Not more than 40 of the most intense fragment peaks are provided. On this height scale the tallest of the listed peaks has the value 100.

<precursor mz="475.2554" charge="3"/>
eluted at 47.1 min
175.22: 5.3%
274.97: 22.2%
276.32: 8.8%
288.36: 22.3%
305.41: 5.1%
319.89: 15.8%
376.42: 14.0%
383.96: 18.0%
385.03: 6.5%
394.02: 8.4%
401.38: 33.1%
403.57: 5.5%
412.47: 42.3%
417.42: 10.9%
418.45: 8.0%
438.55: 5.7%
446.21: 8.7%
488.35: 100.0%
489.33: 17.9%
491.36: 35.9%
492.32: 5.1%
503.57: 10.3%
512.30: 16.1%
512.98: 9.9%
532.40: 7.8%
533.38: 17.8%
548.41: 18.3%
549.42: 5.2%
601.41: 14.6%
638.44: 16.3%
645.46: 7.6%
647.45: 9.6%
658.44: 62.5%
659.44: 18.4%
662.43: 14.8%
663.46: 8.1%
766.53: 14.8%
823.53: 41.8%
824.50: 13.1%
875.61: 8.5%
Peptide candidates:
- (itraq8)-ADFQGISPER [confident, 99%]
Modifications: an iTRAQ 8-plex tag on the N-terminus | Chemical formula: C55[13C]7H98N17[15N]O20 | Bonds covered: 8 of 9 | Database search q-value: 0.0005
Explained peaks:
175.22  y_1
319.89  b_3^2
376.42  b_1
383.96  b_4^2
394.02  y_7^2
401.38  y_3
412.47  b_5^2
488.35  y_4
489.33  y_4 13C
491.36  b_2
492.32  b_2 13C
503.57  b_7-H2O^2
512.30  b_7^2
601.41  y_5
638.44  b_3
658.44  y_6
659.44  y_6 13C
766.53  b_4
823.53  b_5
824.50  b_5 13C

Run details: Material from Rattus rattus was analysed. Sample conditions: material: INS-1E insulinoma cells; strain: INS-1E. Protease used: trypsin. Acquisition: CID on LTQ Orbitrap Velos. Low-resolution MS/MS; allow 0.5 m/z on fragment masses.